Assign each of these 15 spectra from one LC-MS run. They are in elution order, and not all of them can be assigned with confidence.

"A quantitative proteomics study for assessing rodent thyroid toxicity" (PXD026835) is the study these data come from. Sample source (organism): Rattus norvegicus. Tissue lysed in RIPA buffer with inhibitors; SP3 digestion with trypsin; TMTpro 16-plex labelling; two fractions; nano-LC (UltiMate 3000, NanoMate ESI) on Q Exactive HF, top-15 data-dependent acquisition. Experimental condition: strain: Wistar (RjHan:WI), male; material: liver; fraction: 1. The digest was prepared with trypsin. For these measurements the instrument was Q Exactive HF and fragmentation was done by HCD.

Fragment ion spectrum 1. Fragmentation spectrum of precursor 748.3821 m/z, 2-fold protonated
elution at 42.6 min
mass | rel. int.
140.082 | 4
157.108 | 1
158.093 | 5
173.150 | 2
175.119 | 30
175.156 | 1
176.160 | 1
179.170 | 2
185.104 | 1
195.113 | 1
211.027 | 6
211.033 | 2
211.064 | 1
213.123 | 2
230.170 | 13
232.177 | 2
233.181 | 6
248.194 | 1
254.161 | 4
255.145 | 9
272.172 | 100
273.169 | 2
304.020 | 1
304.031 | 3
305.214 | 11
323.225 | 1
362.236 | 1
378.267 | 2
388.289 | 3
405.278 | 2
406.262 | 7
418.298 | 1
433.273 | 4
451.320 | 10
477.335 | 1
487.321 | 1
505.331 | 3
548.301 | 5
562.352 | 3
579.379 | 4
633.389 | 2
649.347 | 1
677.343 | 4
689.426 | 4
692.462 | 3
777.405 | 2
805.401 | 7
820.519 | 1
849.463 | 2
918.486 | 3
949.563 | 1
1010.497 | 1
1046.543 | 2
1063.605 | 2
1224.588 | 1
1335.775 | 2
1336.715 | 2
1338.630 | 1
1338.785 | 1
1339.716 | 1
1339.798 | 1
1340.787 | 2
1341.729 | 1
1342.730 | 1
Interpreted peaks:
ion	m/z
y1	175.119
y2	272.172
b1	406.262
b2	505.331
b3	562.352
b4	633.389
b6	849.463
y1-18	157.108
y1-17	158.093
y2-18	254.161
y2-17	255.145
b2-18	487.321
a1	378.267
a2	477.335
tag ion	305.214
Assignment: [TMTpro]-TVGATDC[Carbamidomethyl]VDPR picked at isotope +1
Posterior probability: 99%
Elemental formula: C55[13C]7H104N16[15N]2O22S
Calculated mass: 1493.7469 Da
Share of listed intensity explained: 58%

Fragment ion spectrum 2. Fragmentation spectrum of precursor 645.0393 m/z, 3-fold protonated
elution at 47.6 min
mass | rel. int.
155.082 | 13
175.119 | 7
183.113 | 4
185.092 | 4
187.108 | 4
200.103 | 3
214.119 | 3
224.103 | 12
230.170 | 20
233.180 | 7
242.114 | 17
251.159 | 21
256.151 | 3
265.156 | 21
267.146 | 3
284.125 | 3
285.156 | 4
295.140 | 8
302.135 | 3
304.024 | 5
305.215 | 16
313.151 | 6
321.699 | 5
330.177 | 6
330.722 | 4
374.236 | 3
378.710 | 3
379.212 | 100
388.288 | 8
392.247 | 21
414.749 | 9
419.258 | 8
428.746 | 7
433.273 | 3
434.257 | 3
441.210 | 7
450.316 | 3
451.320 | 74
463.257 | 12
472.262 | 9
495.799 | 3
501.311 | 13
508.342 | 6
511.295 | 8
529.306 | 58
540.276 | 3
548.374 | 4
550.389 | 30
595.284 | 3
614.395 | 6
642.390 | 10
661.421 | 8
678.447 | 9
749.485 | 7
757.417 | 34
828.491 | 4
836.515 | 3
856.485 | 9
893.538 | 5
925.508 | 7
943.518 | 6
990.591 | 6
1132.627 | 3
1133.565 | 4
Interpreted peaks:
ion	m/z
y1	451.320
y2	550.389
y3	678.447
y4	749.485
y5	836.515
y6	893.538
y7	990.591
y7^2	495.799
b1	392.247
b2	529.306
b2^2	265.156
b3	642.390
b3^2	321.699
b4	757.417
b4^2	379.212
b5	856.485
b5^2	428.746
b6	943.518
b6^2	472.262
y3-17	661.421
b2-18	511.295
b2-18^2	256.151
b6-18	925.508
b6-18^2	463.257
a2	501.311
a3	614.395
a5	828.491
int PG	155.082
int SP	185.092
int VS	187.108
int AQ	200.103
int SPG-18	224.103
int SPG	242.114
int DVS-18	284.125
int DVS	302.135
int PGSA	313.151
int PGSAQ	441.210
int PGSAQV	540.276
tag ion	305.215
Assignment: [TMTpro]-SHIDVSPGSAQVK[TMTpro]
Posterior probability: 99%
Elemental formula: C72[13C]14H143N19[15N]4O26
Calculated mass: 1932.0926 Da
Share of listed intensity explained: 79%

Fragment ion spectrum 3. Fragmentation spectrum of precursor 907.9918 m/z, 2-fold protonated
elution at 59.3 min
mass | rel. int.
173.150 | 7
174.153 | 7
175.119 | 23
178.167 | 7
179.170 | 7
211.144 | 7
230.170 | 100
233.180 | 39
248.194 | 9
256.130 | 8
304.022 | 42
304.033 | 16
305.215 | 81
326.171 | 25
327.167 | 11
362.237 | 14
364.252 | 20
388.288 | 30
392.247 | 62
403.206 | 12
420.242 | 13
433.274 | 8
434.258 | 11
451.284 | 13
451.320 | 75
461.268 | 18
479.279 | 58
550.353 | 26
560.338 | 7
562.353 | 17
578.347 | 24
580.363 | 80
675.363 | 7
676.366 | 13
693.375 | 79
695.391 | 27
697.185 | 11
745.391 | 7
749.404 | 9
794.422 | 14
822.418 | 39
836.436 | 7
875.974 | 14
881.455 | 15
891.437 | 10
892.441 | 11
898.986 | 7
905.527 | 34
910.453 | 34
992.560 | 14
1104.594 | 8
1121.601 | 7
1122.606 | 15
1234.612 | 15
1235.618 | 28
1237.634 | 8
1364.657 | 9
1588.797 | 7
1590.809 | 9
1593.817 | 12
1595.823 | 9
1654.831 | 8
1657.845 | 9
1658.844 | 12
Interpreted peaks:
ion	m/z
y1	451.320
y2	580.363
y3	695.391
y5	905.527
y6	992.560
y7	1121.601
b1	392.247
b2	479.279
b3	578.347
b4	693.375
b5	822.418
b9	1234.612
y2-18	562.353
b2-18	461.268
b3-18	560.338
b4-18	675.363
b6-18	891.437
a1	364.252
a2	451.284
a3	550.353
a5	794.422
int PL	211.144
int PLD	326.171
tag ion	305.215
b4-18 13C	676.366
b6-18 13C	892.441
y7 13C	1122.606
b9 13C	1235.618
Assignment: [TMTpro]-SSVDESPLDEK[TMTpro] picked at isotope +1
Posterior probability: 99%
Elemental formula: C65[13C]14H130N14[15N]4O29
Calculated mass: 1812.9602 Da
Share of listed intensity explained: 60%

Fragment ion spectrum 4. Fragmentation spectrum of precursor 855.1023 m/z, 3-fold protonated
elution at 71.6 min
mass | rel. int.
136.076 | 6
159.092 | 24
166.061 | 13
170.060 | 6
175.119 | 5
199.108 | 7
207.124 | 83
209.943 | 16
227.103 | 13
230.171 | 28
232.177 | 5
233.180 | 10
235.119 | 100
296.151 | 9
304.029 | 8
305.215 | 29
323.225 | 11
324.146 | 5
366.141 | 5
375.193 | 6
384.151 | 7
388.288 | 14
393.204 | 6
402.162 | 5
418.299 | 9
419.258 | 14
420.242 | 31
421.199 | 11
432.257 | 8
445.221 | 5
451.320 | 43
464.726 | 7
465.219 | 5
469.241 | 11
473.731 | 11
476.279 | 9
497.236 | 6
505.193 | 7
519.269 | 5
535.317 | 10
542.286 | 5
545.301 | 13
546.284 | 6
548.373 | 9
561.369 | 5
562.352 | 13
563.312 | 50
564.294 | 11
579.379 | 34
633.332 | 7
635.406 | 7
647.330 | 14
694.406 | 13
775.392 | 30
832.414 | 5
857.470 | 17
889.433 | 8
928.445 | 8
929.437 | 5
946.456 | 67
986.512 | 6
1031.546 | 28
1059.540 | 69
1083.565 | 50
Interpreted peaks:
ion	m/z
y1	451.320
y2	579.379
y3	694.406
y4	857.470
y5	986.512
y6	1083.565
y6^2	542.286
b1	419.258
b2	476.279
b3	563.312
b5	775.392
b6	832.414
b7	889.433
b8	946.456
b9	1059.540
b11^2	647.330
y2-18	561.369
y2-17	562.352
b3-18	545.301
b3-17	546.284
b8-18	928.445
b8-17	929.437
a3	535.317
a9	1031.546
int PE-28	199.108
int PH-28	207.124
int PE	227.103
int PH	235.119
int HW-28	296.151
int HW	324.146
int PN[Deamidated]GGG	384.151
int PHW	421.199
int PN[Deamidated]GGGL	497.236
int PEYD	505.193
immonium Y	136.076
immonium W	159.092
tag ion	305.215
Assignment: [TMTpro]-NGSPN[Deamidated]GGGLPHWPEYDQK[TMTpro] picked at isotope +1
Posterior probability: 90%
Elemental formula: C102[13C]14H170N26[15N]4O35
Calculated mass: 2561.2796 Da
Share of listed intensity explained: 76%
Species: Rattus norvegicus

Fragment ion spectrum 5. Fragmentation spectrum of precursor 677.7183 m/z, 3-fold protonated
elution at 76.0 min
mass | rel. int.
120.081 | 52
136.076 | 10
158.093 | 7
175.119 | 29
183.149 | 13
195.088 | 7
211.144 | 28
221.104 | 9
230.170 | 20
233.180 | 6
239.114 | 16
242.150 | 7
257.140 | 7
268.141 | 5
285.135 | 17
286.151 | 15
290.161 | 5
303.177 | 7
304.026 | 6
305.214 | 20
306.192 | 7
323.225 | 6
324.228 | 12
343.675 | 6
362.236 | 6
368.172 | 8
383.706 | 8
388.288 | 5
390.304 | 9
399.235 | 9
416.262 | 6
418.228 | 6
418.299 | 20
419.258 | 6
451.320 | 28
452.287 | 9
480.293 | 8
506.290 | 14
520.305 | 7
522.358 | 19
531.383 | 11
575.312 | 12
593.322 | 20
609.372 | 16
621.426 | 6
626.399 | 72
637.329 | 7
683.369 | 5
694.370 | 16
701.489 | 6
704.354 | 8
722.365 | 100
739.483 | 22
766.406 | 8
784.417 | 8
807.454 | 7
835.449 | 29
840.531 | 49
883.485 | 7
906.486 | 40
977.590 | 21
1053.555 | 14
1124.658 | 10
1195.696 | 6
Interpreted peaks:
ion	m/z
y1	175.119
y2	303.177
y3	416.262
y5	626.399
y6	739.483
y7	840.531
y8	977.590
y9	1124.658
y10	1195.696
b1	362.236
b2	419.258
b3	506.290
b4	593.322
b5	722.365
b6	835.449
b7	906.486
b8	1053.555
y1-17	158.093
y2-17	286.151
y3-17	399.235
y5-17	609.372
y8-18^2	480.293
b4-18	575.312
b5-18	704.354
b10-18^2	637.329
a5	694.370
a6	807.454
int IP-28	183.149
int IP	211.144
int HT-18	221.104
int HT	239.114
int IQ	242.150
int FH-28	257.140
int FH	285.135
int IPL	324.228
int PLIQ	452.287
immonium F	120.081
tag ion	305.214
Assignment: [TMTpro]-GGSSEIAFHTIPLIQR picked at isotope +1
Posterior probability: 99%
Elemental formula: C85[13C]7H149N23[15N]2O26
Calculated mass: 2029.1281 Da
Share of listed intensity explained: 76%
Species: Rattus norvegicus

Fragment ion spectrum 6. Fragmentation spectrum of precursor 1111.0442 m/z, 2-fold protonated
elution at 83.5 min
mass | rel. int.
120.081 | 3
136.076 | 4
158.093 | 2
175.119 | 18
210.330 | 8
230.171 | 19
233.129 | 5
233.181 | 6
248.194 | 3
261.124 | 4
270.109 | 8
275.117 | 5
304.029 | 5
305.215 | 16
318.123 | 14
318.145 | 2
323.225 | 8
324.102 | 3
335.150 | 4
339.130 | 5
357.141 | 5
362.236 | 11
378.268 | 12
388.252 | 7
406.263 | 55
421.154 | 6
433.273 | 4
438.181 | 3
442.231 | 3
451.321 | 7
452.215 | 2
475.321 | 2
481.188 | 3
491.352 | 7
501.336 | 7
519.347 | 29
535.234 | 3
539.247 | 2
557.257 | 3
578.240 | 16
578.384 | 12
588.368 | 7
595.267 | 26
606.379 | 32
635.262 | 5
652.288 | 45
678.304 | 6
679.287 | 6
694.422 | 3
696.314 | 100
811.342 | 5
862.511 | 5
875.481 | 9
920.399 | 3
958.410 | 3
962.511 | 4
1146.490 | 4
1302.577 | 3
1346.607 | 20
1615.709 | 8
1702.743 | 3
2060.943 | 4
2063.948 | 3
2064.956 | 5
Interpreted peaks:
ion	m/z
y1	175.119
y2	335.150
y4	595.267
y5	696.314
y6	811.342
y7	958.410
y9	1146.490
y11	1346.607
y14	1615.709
y15	1702.743
b1	406.263
b2	519.347
b3	606.379
b6	875.481
b7	962.511
y1-17	158.093
y2-17	318.123
y3-17	481.188
y4-17	578.240
y5-18	678.304
y5-17	679.287
b2-18	501.336
b3-18	588.368
a1	378.268
a2	491.352
a3	578.384
int PY-28	233.129
int PY	261.124
int PGD	270.109
int YC[Carbamidomethyl]	324.102
int SPGD	357.141
int PYC[Carbamidomethyl]	421.154
int PGDSLS	557.257
immonium F	120.081
immonium Y	136.076
tag ion	305.215
Assignment: [TMTpro]-TLSPGDSLSTFDTPYC[Carbamidomethyl]R
Posterior probability: 75%

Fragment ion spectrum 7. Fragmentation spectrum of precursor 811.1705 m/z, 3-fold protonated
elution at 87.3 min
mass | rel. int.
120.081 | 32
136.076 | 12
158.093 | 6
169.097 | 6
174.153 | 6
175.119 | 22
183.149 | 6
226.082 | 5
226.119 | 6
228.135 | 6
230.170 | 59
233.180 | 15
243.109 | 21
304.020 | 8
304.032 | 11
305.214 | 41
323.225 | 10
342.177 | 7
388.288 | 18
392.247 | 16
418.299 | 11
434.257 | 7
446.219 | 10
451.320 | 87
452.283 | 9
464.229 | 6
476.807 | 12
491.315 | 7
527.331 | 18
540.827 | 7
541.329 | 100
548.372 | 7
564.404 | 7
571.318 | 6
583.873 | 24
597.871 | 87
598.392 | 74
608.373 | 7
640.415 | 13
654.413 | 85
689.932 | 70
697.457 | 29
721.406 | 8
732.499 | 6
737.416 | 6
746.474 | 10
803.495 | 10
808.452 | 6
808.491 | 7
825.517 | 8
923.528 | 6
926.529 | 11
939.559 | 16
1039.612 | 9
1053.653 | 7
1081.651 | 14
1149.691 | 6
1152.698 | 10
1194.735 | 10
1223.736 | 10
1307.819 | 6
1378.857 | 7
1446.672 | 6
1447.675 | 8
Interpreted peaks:
ion	m/z
y1	451.320
y2	598.392
y3	697.457
y4	825.517
y5	939.559
b1	392.247
b3^2	476.807
b4	1081.651
b4^2	541.329
b5	1194.735
b5^2	597.871
b6	1307.819
b6^2	654.413
b7	1378.857
b7^2	689.932
b8^2	746.474
b9^2	803.495
y4-17	808.491
a4	1053.653
int IN	228.135
int NQ	243.109
int NQV	342.177
immonium F	120.081
tag ion	305.214
Assignment: [TMTpro]-SK[TMTpro]QEILAINQVFK[TMTpro] picked at isotope +1
Posterior probability: 99%
Elemental formula: C93[13C]21H191N21[15N]6O29
Calculated mass: 2429.4828 Da
Share of listed intensity explained: 64%

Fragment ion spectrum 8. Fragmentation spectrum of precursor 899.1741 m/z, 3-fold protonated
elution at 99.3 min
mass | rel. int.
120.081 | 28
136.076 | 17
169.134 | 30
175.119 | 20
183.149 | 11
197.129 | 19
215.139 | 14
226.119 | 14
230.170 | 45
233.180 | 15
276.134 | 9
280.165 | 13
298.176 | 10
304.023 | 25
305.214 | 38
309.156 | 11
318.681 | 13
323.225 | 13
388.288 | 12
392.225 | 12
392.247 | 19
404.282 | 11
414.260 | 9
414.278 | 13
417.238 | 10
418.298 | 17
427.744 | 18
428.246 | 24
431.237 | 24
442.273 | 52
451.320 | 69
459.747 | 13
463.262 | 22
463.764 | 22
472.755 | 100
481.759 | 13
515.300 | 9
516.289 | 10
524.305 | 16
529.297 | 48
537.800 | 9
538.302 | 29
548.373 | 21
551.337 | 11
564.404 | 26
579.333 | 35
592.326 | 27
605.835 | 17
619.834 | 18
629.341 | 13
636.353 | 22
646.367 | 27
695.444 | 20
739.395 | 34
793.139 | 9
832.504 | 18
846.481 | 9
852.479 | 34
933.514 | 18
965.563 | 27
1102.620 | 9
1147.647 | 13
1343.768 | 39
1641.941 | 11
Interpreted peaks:
ion	m/z
y1	175.119
y5	646.367
y7	846.481
y8	933.514
y10	1147.647
y12	1343.768
b1	442.273
b2	579.333
b3	636.353
b3^2	318.681
b5^2	431.237
b6^2	481.759
b7^2	538.302
b8^2	619.834
y5-17	629.341
b6-18^2	472.755
b7-18^2	529.297
a1	414.278
a2	551.337
int PV-28	169.134
int PV	197.129
int TL	215.139
int PQ	226.119
int FQ	276.134
int PVT-18	280.165
int PVT	298.176
immonium F	120.081
immonium Y	136.076
tag ion	305.214
Assignment: [TMTpro]-HHGPQTLYLPVTLSSIPVFQR picked at isotope +1
Posterior probability: 99%
Elemental formula: C119[13C]7H197N31[15N]2O32
Calculated mass: 2693.4978 Da
Share of listed intensity explained: 51%

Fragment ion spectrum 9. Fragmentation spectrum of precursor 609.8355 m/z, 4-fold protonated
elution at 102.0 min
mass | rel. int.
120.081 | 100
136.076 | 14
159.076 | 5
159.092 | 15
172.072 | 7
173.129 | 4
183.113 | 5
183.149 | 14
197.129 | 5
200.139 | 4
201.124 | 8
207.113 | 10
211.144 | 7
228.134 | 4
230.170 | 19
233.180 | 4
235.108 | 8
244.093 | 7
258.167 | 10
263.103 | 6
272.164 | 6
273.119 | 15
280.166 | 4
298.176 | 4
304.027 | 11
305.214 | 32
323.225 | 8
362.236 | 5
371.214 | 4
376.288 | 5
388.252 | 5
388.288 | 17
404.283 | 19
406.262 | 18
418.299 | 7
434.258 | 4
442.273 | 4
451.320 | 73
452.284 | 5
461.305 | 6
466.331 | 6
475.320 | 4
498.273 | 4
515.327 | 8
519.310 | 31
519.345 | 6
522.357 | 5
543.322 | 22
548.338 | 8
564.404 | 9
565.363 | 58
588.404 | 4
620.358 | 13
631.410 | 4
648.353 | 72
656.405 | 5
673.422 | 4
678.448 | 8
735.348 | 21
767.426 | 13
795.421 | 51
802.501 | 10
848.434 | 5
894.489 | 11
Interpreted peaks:
ion	m/z
y1	451.320
y2	565.363
y3	678.448
b1	404.283
b2	519.310
b3	648.353
b4	795.421
b5	894.489
y2-17	548.338
a1	376.288
a3	620.358
a4	767.426
int TG	159.076
int GN	172.072
int VT-28	173.129
int VT-18	183.113
int NL-28	200.139
int VT	201.124
int SF-28	207.113
int NL	228.134
int SF	235.108
int DQ	244.093
int FD	263.103
int TGN	273.119
immonium F	120.081
tag ion	305.214
Assignment: [TMTpro]-VDEFVTGNLSFDQINK[TMTpro] picked at isotope +2
Posterior probability: 99%
Elemental formula: C97[13C]14H174N22[15N]4O34
Calculated mass: 2433.3037 Da
Share of listed intensity explained: 65%

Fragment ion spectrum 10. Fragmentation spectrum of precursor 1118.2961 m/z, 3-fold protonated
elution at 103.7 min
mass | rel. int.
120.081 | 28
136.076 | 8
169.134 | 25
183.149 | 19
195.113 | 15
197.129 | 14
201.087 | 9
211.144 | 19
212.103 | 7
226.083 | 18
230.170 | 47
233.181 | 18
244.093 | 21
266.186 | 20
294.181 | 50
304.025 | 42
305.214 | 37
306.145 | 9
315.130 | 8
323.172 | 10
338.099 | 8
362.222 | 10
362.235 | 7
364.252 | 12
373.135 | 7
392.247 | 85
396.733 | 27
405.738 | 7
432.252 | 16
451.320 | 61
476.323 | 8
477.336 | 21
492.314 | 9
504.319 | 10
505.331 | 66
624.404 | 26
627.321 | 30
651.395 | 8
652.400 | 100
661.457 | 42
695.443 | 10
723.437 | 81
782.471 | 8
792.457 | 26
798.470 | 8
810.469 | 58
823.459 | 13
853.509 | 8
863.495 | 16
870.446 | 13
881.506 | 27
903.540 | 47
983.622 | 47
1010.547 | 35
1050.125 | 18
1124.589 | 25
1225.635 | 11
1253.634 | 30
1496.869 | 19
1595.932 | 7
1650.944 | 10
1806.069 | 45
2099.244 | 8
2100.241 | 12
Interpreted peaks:
ion	m/z
y1	451.320
y3	661.457
y6	983.622
y6^2	492.314
y10	1496.869
y11	1595.932
y11^2	798.470
y13	1806.069
y13^2	903.540
y16	2099.244
y16^2	1050.125
b1	392.247
b2	505.331
b3	652.400
b4	723.437
b5	810.469
b6	881.506
b7	1010.547
b8	1124.589
b9	1253.634
b5-18	792.457
b6-18	863.495
a1	364.252
a2	477.336
a3	624.404
a4	695.443
a5	782.471
a6	853.509
a9	1225.635
int PV-28	169.134
int PL-28	183.149
int PP	195.113
int PV	197.129
int AE	201.087
int PL	211.144
int EN-18	226.083
int EN	244.093
int PPV	294.181
int FAS	306.145
int AEN	315.130
int PPQ	323.172
int ENE	373.135
int PPVPL	504.319
immonium F	120.081
tag ion	305.214
y16 13C	2100.241
Assignment: [TMTpro]-SLFASAENEPPVPLVGNWRPPQPIK[TMTpro] picked at isotope +1
Posterior probability: 99%
Elemental formula: C143[13C]14H245N35[15N]4O41
Calculated mass: 3350.8636 Da
Share of listed intensity explained: 81%
Species: Rattus norvegicus

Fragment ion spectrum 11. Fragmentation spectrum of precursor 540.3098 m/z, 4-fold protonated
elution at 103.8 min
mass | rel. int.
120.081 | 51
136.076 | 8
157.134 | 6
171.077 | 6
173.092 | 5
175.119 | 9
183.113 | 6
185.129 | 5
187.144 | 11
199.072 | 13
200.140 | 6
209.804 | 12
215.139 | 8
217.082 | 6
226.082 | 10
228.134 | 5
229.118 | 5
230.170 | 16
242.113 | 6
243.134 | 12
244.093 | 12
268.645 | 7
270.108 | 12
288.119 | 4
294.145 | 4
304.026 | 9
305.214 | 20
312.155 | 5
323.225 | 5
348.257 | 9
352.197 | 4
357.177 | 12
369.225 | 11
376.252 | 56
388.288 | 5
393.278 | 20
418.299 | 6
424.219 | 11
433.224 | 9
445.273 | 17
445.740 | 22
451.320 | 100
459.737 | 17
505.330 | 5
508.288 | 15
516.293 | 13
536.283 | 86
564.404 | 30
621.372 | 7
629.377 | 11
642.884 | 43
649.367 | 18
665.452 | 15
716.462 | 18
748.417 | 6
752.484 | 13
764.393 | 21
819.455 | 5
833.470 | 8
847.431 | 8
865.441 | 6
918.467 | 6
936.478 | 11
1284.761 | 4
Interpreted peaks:
ion	m/z
y1	451.320
y2	564.404
y3	665.452
y4	752.484
b1	376.252
b2	536.283
b3	649.367
b4	764.393
b5	865.441
b6	936.478
b5-18	847.431
b6-18	918.467
a1	348.257
a2	508.288
a3	621.372
int AL-28	157.134
int TA	173.092
int AL	185.129
int TL-28	187.144
int DT-18	199.072
int NL-28	200.140
int TL	215.139
int DT	217.082
int EN-18	226.082
int NL	228.134
int ID	229.118
int LE	243.134
int EN	244.093
int DTA-18	270.108
int DTA	288.119
int LEN	357.177
tag ion	305.214
Assignment: [TMTpro]-AC[Carbamidomethyl]IDTALENLSTLK[TMTpro] picked at isotope +1
Posterior probability: 99%
Elemental formula: C81[13C]14H163N19[15N]4O30S
Calculated mass: 2156.2008 Da
Share of listed intensity explained: 59%
Species: Rattus norvegicus

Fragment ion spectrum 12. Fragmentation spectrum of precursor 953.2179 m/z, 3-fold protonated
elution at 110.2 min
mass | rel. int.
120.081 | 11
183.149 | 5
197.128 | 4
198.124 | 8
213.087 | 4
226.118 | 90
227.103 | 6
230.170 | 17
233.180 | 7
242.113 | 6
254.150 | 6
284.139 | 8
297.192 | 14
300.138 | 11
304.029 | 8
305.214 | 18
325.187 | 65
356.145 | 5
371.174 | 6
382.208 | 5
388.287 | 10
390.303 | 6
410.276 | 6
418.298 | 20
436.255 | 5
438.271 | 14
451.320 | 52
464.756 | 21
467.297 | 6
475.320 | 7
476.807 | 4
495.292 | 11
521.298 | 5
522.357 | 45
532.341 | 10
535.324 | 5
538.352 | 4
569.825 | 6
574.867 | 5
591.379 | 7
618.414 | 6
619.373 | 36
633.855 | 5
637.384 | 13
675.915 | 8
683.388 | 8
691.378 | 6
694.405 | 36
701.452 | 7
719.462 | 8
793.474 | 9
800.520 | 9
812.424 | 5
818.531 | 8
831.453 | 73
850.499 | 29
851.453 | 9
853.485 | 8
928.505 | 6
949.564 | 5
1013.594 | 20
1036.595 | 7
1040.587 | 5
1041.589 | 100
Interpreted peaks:
ion	m/z
y1	451.320
y2	522.357
y3	637.384
y4	694.405
y5	793.474
y6	850.499
y7	949.564
y8	1036.595
y18^2	1013.594
b1	418.298
b2	475.320
b3	532.341
b4	619.373
b6	831.453
b7	928.505
b8	1041.589
a1	390.303
a4	591.379
int PQ-28	198.124
int PD	213.087
int PQ	226.118
int GSP	242.113
int PQV	325.187
int PLPQ	436.255
int LPQV	438.271
int PQVIG	495.292
int PLPQV	535.324
tag ion	305.214
Assignment: [TMTpro]-LGGSPDPLPQVIGLTASVGVGDAK[TMTpro] picked at isotope +1
Posterior probability: 99%
Elemental formula: C115[13C]14H216N28[15N]4O39
Calculated mass: 2855.6254 Da
Share of listed intensity explained: 72%

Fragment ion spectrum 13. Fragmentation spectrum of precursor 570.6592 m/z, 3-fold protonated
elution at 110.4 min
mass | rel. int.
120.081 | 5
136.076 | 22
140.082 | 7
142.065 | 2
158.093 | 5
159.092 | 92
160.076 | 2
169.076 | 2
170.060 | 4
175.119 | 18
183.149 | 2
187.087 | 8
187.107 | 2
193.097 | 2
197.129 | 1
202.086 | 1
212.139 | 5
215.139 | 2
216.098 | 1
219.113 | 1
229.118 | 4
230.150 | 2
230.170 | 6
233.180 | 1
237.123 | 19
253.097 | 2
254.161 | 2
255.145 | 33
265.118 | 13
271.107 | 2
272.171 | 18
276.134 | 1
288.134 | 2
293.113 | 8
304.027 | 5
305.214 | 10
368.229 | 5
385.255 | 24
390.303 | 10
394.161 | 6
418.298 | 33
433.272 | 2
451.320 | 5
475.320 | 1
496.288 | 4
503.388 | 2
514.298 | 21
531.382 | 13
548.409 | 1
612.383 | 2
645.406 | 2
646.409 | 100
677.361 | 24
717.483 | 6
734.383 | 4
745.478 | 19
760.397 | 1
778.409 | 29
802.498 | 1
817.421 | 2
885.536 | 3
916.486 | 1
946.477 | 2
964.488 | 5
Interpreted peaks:
ion	m/z
y1	175.119
y2	272.171
y3	385.255
y4	514.298
y5	677.361
y6	778.409
y7	964.488
b1	418.298
b2	531.382
b3	646.409
b4	745.478
y1-17	158.093
y2-18	254.161
y2-17	255.145
y3-17	368.229
y4-18	496.288
y6-18	760.397
y7-18	946.477
a1	390.303
a2	503.388
a4	717.483
int LD	229.118
int TY-28	237.123
int TY	265.118
int WT	288.134
int YE	293.113
int TYE	394.161
immonium Y	136.076
immonium W	159.092
tag ion	305.214
Assignment: [TMTpro]-LLDVWTYELPR picked at isotope +1
Posterior probability: 99%
Elemental formula: C75[13C]7H126N16[15N]2O21
Calculated mass: 1707.9520 Da
Share of listed intensity explained: 86%

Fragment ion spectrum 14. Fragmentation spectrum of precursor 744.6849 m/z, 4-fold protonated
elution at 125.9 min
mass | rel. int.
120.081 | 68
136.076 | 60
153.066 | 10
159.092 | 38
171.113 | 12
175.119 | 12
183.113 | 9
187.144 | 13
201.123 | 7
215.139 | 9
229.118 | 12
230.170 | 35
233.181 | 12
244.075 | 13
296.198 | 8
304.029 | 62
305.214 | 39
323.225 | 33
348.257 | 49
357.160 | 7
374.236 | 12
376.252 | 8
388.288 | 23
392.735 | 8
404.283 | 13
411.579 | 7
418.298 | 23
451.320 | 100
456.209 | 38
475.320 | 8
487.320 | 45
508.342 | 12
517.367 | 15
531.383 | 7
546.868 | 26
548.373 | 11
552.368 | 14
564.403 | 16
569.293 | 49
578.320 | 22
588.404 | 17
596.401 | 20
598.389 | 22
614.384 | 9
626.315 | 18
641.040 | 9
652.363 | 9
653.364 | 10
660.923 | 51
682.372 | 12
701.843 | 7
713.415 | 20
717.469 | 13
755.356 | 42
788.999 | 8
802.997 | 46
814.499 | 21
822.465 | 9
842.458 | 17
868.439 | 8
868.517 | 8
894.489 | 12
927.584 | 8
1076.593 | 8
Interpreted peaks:
ion	m/z
y1	451.320
y2	598.389
y3	713.415
y4	842.458
b1	418.298
b4^2	546.868
b5^2	596.401
b6^2	660.923
b7^2	717.469
b9^2	802.997
b10^2	868.517
immonium F	120.081
tag ion	305.214
Assignment: [TMTpro]-LK[TMTpro]LEVELGNMQGLVEDFK[TMTpro] picked at isotope +1
Posterior probability: 99%
Elemental formula: C116[13C]21H227N25[15N]6O38S
Calculated mass: 2973.7031 Da
Share of listed intensity explained: 33%
Species: Rattus norvegicus

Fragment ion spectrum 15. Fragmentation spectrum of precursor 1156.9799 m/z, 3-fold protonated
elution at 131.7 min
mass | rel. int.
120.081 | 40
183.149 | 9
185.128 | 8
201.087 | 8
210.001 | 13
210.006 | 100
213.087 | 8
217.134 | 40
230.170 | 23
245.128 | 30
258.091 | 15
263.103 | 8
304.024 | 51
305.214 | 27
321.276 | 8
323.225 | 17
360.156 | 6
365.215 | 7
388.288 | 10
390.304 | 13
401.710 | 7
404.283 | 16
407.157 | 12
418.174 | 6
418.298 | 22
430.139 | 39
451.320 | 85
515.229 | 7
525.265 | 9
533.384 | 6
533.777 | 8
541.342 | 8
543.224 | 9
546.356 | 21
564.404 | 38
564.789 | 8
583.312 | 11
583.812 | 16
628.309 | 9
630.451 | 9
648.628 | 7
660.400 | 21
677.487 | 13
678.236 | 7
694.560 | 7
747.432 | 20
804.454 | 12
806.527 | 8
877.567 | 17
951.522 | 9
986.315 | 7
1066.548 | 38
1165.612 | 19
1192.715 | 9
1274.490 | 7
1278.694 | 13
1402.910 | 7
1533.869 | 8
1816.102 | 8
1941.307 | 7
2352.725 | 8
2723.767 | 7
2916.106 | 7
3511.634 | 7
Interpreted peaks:
ion	m/z
y1	451.320
y2	564.404
y3	677.487
y4	806.527
y5	877.567
b1	418.298
b2	546.356
b3	660.400
b4	747.432
b5	804.454
b6	951.522
b7	1066.548
b8	1165.612
b9	1278.694
a1	390.304
int DPF	360.156
int SGFD	407.157
int PC[Carbamidomethyl]GD	430.139
int PC[Carbamidomethyl]GDL	543.224
immonium F	120.081
tag ion	305.214
Assignment: [TMTpro]-LQNSGFDVILADPFIPC[Carbamidomethyl]GDLLAEILK[TMTpro] picked at isotope +2
Posterior probability: 99%
Elemental formula: C147[13C]14H258N32[15N]4O45S
Calculated mass: 3465.9079 Da
Share of listed intensity explained: 46%
Species: Rattus norvegicus